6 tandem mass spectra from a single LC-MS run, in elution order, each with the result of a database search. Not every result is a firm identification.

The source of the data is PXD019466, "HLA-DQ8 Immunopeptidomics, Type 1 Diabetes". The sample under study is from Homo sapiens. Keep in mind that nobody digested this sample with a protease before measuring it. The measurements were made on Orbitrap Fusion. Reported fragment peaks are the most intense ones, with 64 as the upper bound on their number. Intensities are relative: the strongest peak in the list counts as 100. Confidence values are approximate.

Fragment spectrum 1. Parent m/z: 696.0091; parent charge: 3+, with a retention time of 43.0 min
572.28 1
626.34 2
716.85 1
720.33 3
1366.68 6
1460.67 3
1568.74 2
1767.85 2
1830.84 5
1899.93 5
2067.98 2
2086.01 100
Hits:
  VRFDSDAASPREEPRAPW: weak
Explained peaks: 626.34 = y5, 720.33 = b6, 1366.68 = y12, 1460.67 = b13, 1568.74 = y14, 1767.85 = b16-NH3, 1830.84 = y16, 2086.01 = prec

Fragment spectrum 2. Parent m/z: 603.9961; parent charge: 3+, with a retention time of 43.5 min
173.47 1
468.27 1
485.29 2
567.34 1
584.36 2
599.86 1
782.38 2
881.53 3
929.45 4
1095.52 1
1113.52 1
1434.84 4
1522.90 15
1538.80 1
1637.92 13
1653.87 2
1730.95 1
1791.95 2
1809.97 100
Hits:
  GDDAPRAVFPSIVGRPR: very strong
Calculated mass: 1808.9646 Da
Matched intensity: 96%
Explained peaks: 468.27 = y4-NH3, 485.29 = y4, 567.34 = y5-NH3, 584.36 = y5, 599.86 = y11²⁺, 782.38 = b8, 881.53 = y8, 929.45 = b9, 1095.52 = b11-H2O, 1113.52 = b11, 1434.84 = y13-NH3, 1522.90 = y14, 1538.80 = b15, 1637.92 = y15, 1809.97 = prec

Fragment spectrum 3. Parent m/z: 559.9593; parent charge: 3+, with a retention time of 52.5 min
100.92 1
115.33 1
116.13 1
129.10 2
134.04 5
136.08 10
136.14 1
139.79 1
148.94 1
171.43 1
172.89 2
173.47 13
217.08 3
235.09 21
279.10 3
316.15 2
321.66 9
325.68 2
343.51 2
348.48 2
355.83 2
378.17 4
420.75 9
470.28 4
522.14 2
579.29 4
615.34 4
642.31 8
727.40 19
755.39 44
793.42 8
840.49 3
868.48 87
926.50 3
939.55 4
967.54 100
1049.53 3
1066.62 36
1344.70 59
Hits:
  YRGAHGIIVVYDVTD: very strong
Calculated mass: 1676.8522 Da
Matched intensity: 86%
Explained peaks: 134.04 = y1, 136.08 = immonium Y, 217.08 = y2-H2O, 235.09 = y2, 279.10 = internal YD, 316.15 = y3-H2O, 321.66 = b6²⁺, 378.17 = internal VYD, 615.34 = b11²⁺, 642.31 = b6, 727.40 = a7, 755.39 = b7, 840.49 = a8, 868.48 = b8, 939.55 = a9, 967.54 = b9, 1066.62 = b10, 1344.70 = b12

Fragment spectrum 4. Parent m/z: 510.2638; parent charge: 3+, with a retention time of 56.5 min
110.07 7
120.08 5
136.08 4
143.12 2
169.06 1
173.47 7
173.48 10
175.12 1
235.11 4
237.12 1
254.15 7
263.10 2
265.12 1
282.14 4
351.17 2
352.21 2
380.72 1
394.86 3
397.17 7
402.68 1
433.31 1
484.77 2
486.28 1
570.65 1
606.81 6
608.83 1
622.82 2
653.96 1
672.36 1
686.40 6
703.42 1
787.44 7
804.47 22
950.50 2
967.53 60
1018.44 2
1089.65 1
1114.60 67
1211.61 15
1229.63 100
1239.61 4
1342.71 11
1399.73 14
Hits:
  EGIDFYTSITRAR: very strong
Calculated mass: 1527.7682 Da
Matched intensity: 85%
Explained peaks: 120.08 = immonium F, 136.08 = immonium Y, 169.06 = b2-H2O, 175.12 = y1, 235.11 = internal DF-CO, 237.12 = internal YT-CO, 263.10 = internal DF, 265.12 = internal YT, 282.14 = b3-H2O, 352.21 = y6²⁺, 397.17 = b4-H2O, 486.28 = y4-NH3, 686.40 = y6-NH3, 703.42 = y6, 787.44 = y7-NH3, 804.47 = y7, 950.50 = y8-NH3, 967.53 = y8, 1114.60 = y9, 1211.61 = y10-H2O, 1229.63 = y10, 1342.71 = y11, 1399.73 = y12

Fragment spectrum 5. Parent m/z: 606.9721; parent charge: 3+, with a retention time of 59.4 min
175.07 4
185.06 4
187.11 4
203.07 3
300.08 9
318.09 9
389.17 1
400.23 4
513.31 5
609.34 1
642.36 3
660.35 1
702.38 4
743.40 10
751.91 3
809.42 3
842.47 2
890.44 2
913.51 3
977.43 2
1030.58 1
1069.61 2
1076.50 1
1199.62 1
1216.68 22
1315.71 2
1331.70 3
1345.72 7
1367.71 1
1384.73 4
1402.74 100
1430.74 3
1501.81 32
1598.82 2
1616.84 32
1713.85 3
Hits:
  DSDVGEFRAVTELGRPA: very strong
Calculated mass: 1817.8908 Da
Matched intensity: 89%
Explained peaks: 175.07 = a2, 185.06 = b2-H2O, 187.11 = y2, 203.07 = b2, 300.08 = b3-H2O, 318.09 = b3, 400.23 = y4, 513.31 = y5, 642.36 = y6, 743.40 = y7, 842.47 = y8, 913.51 = y9, 977.43 = b9, 1069.61 = y10, 1076.50 = b10, 1216.68 = y11, 1345.72 = y12, 1384.73 = y13-H2O, 1402.74 = y13, 1501.81 = y14, 1598.82 = y15-H2O, 1616.84 = y15

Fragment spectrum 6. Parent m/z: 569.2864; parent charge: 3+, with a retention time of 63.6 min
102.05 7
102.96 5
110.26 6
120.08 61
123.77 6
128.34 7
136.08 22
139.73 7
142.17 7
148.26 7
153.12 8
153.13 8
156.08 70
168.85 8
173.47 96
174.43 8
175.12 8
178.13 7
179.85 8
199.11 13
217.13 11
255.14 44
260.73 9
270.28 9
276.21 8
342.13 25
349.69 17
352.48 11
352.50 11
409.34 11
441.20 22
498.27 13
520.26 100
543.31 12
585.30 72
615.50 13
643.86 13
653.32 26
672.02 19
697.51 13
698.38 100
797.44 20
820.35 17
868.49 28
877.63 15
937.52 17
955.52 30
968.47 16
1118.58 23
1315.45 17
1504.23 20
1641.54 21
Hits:
  FPEDVYSAVLSKDVH: very strong
Calculated mass: 1704.8359 Da
Matched intensity: 59%
Explained peaks: 102.05 = immonium E, 120.08 = immonium F, 136.08 = immonium Y, 156.08 = y1, 217.13 = a2, 255.14 = y2, 342.13 = internal PED, 349.69 = y6²⁺, 441.20 = internal PEDV, 498.27 = y4, 520.26 = y14³⁺, 585.30 = y5, 698.38 = y6, 797.44 = y7, 820.35 = b7-H2O, 868.49 = y8, 955.52 = y9, 1118.58 = y10